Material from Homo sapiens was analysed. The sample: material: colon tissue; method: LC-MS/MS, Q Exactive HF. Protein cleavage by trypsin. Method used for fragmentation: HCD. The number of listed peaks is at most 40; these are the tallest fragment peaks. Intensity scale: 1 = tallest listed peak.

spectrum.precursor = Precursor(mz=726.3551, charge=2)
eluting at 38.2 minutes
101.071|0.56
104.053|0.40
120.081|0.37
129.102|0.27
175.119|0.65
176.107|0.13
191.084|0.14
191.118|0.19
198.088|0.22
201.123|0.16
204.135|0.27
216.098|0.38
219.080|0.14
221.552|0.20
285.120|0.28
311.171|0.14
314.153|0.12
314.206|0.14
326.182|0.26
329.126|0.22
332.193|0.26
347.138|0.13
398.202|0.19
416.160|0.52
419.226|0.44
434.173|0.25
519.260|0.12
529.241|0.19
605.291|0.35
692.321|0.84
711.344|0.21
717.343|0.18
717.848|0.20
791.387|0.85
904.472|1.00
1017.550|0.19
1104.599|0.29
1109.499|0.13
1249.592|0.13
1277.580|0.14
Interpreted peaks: y2 +GK (204.135), y4 +GA (332.193), y5 +S (419.226), y7 +GE (605.291), y8 +S (692.321), y9 +V (791.387), y10 +I (904.472), y11 +I (1017.550), y12 +S (1104.599), b2 +MS (219.080), b3 +Q (347.138), b4 +S (434.173), y1-H2O (129.102), b3-H2O (329.126), b4-H2O (416.160), b5-H2O (529.241), a2 (191.084), parent-NH3^2 (717.343), int SQ-H2O (198.088), int SI (201.123), int SQ (216.098), int SII (314.206), imm Q (101.071), imm M (104.053), parent-NH3^2 iso1 (717.848)
Proposed sequence: MSQSIIVSGESGAGK picked at isotope +1
Chance of being right: 90%
Runners-up: none close
Formula: C59H103N17O23S; Explained intensity: 73%; Bond coverage: 10 of 14; Protein match: Unconventional myosin-VI (MYO6, Q9UM54); Location: 143-157; Measured neutral mass: 1450.696 Da (M+1 peak); Order not fixed by the main ion series: M1-S2, G9-E10, G12-A13, G14-K15